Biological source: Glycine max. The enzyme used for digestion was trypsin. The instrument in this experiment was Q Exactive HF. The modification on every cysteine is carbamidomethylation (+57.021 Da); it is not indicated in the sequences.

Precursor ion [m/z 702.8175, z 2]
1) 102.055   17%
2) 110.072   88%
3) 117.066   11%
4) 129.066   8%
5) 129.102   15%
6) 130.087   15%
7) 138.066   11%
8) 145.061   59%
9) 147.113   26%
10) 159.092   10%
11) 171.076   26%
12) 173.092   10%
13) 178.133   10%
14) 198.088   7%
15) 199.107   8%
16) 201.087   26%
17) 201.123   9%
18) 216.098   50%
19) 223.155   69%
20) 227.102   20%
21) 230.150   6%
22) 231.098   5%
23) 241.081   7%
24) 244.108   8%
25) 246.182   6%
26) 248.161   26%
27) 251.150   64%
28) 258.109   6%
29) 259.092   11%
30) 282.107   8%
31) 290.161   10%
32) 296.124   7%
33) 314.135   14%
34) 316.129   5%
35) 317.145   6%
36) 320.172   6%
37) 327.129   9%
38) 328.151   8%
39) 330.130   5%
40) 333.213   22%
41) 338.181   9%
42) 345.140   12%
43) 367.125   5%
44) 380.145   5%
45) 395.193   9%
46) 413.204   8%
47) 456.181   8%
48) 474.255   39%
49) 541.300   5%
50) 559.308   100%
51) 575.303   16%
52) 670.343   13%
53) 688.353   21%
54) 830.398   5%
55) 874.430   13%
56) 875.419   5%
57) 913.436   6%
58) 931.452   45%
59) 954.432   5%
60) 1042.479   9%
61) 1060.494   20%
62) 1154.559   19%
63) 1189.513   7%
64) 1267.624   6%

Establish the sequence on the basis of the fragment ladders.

The neutral mass is 1403.620 Da for the 2+ precursor at m/z 702.8175.

Reading from the C-terminal end, the y series starts at water plus a proton (19.018):
y1 147.113: +128.095 = K
y2 246.182: +99.069 = V
y3 333.213: +87.031 = S
y5 559.308: +226.095 = a gap that may be E + P (this step gives no order)
y6 688.353: +129.045 = E
y7 874.430: +186.077 = W
y8 931.452: +57.022 = G
y9 1060.494: +129.042 = E
From the last y ion to the intact peptide (MH+): 344.13 = a gap of unknown composition

b series, read from the N-terminus, starting from a proton (1.007):
b2 145.061: +144.054 = a gap that may be G + S (this step gives no order)
b3 216.098: +71.037 = A
b4 345.140: +129.042 = E

Together the steps give [gap 144.054]AEEGWE[gap 226.095]SVK, with each open stretch written as its mass.

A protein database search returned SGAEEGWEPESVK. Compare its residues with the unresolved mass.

SG accounts for the 144.054 gap (calc. 144.053).
PE accounts for the 226.095 gap (calc. 226.095).
Its calculated mass is 1403.620 Da, and the precursor gives 1403.620.

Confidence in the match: 99%
Peaks accounted for:
  102.055 imm. E
  117.066 a(2)
  129.066 internal GA
  129.102 y(1)-H2O
  130.087 y(1)-NH3
  145.061 b(2)
  147.113 y(1)
  159.092 imm. W
  173.092 internal AE-CO
  198.088 b(3)-H2O
  199.107 internal EP-CO
  201.087 internal AE
  216.098 b(3)
  227.102 internal EP
  231.098 internal EE-CO
  241.081 internal EE-H2O
  244.108 internal GW
  246.182 y(2)
  258.109 internal GAE
  259.092 internal EE
  296.124 internal PES-H2O
  314.135 internal PES
  316.129 internal WE
  317.145 a(4)
  327.129 b(4)-H2O
  330.130 internal AEE
  333.213 y(3)
  345.140 b(4)
  413.204 internal PESV
  541.300 y(5)-H2O
  559.308 y(5)
  670.343 y(6)-H2O
  688.353 y(6)
  874.430 y(7)
  913.436 y(8)-H2O
  931.452 y(8)
  1042.479 y(9)-H2O
  1060.494 y(9)